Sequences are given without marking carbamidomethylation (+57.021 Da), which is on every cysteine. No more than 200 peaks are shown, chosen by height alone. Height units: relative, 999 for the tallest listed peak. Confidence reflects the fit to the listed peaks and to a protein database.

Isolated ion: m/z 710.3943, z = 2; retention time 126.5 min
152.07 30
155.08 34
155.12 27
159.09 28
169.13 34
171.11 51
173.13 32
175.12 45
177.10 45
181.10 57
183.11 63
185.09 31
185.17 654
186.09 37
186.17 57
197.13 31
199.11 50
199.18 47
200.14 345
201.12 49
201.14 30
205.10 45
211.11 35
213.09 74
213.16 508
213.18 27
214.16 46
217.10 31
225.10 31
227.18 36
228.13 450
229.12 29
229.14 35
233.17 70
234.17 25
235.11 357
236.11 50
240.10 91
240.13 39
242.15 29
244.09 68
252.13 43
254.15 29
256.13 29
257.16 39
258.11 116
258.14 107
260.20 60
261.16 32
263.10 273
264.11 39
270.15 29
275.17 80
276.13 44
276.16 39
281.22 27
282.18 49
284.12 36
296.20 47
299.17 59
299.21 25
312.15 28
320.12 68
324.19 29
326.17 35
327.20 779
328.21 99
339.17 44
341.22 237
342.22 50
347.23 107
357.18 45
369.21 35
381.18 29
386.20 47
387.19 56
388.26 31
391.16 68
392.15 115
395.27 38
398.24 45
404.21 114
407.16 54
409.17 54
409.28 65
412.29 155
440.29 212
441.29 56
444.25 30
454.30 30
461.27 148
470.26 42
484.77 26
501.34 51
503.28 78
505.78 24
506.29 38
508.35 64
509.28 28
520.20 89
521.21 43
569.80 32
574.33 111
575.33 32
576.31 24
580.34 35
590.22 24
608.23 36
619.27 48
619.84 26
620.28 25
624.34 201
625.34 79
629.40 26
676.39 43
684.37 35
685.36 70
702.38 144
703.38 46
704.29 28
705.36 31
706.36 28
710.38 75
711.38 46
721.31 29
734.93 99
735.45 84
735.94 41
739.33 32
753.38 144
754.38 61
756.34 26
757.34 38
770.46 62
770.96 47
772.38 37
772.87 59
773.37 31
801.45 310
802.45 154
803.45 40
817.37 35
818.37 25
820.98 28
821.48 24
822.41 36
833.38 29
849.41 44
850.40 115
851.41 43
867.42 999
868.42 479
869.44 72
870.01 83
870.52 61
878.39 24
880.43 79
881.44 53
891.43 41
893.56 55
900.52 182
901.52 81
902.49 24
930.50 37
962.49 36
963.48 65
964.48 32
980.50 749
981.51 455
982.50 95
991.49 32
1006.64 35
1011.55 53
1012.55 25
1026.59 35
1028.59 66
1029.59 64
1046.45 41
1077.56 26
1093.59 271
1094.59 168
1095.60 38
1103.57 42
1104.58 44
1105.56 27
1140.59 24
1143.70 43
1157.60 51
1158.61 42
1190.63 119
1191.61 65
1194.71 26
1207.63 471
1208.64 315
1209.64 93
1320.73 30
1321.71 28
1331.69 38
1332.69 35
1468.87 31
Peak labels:
* 260.20 = y2 +LK
* 347.23 = y3 +S
* 461.27 = y4 +N
* 624.34 = y5 +Y
* 753.38 = y6 +E
* 867.42 = y7 +N
* 980.50 = y8 +I
* 1093.59 = y9 +L
* 1207.63 = y10 +N
* 213.16 = b2 +VL
* 327.20 = b3 +N
* 440.29 = b4 +L
* 444.25 = y4-NH3
* 849.41 = y7-H2O
* 850.40 = y7-NH3
* 962.49 = y8-H2O
* 963.48 = y8-NH3
* 185.17 = a2
* 299.21 = a3
* 412.29 = a4
* 173.13 = internal SL-CO
* 183.11 = internal SL-H2O
* 199.18 = internal LI-CO
* 200.14 = internal LN-CO
* 201.12 = internal SL
* 227.18 = internal LI
* 228.13 = internal LN
* 244.09 = internal NE
* 339.17 = internal INE-H2O
* 341.22 = internal LNL
* 357.18 = internal INE
* 407.16 = internal NEY
* 454.30 = internal LNLI
* 470.26 = internal LINE
* 186.17 = a2 13C
* 201.14 = internal LN-CO 13C
* 214.16 = b2 13C
* 229.14 = internal LN 13C
* 328.21 = b3 13C
* 342.22 = internal LNL 13C
* 441.29 = b4 13C
* 625.34 = y5 13C
* 754.38 = y6 13C
* 851.41 = y7-NH3 13C
* 868.42 = y7 13C
* 964.48 = y8-NH3 13C
* 981.51 = y8 13C
* 1094.59 = y9 13C
* 1095.60 = y9 13C2
* 1208.64 = y10 13C
* 1209.64 = y10 13C2
Peptide call: VLNLINEYNSLK, very high
Modified residues: none
Formula: C64H106N16O20
Monoisotopic mass: 1418.7769 Da
Mass error: -2.0 ppm
Matched intensity: 54%
Cleavages seen: 9 of 11
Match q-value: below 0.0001
Protein match: RNA polymerase sigma factor SigA (rpoD, O67464)
Position in protein: 292-303
Taxon: Aquifex aeolicus
Residues the ladder does not order: V1-L2, L11-K12
Further peaks fit a co-eluting peptide: DFEQVVQAVQEK/2 at m/z 710.36, with b2 263.10, y2 276.16, b3 392.15, y3 404.21, y4 503.28, b4 520.20, b5 619.27, y6 702.38, y7 801.45, y8 900.52

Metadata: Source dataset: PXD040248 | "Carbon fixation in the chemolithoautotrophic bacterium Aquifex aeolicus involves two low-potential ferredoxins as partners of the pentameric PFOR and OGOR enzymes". The sample under study is from Aquifex aeolicus. Experimental condition: strain: VF5; material: cells; medium: SME mineral medium with thiosulfate under H2/CO2; time: late exponential phase; extract: total protein extract (5% SDS), S-Trap digestion. For digestion, trypsin was used. The measurements used Q Exactive as the mass spectrometer and HCD for fragmentation.